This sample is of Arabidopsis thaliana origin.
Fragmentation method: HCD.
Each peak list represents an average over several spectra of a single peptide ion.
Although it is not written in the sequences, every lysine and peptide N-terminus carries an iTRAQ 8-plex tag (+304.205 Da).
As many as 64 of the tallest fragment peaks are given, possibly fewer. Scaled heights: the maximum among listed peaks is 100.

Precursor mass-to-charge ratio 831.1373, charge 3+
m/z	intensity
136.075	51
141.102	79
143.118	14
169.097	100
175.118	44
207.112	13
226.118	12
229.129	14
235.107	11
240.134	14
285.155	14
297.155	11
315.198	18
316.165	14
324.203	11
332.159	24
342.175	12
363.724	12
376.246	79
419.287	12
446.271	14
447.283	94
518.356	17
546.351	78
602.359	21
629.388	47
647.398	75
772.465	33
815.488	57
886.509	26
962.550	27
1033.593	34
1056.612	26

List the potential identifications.
AAVTPAFAPAYAGINGLGVSLAR
Probability: 0.99
Next best: none found

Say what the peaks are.
175.12 y1
446.27 y4
602.36 y6
772.47 y8
886.51 y9
1056.61 y11
376.25 b1
447.28 b2
546.35 b3
647.40 b4
815.49 b6
962.55 b7
1033.59 b8
229.13 y2-17
629.39 b4-18
419.29 a2
518.36 a3
141.10 PA-28 internal
169.10 PA internal
207.11 AY-28 internal
235.11 AY internal
240.13 APA internal
285.16 GIN internal
316.17 PAF internal
332.16 PAY internal
342.18 GING internal
136.08 immonium Y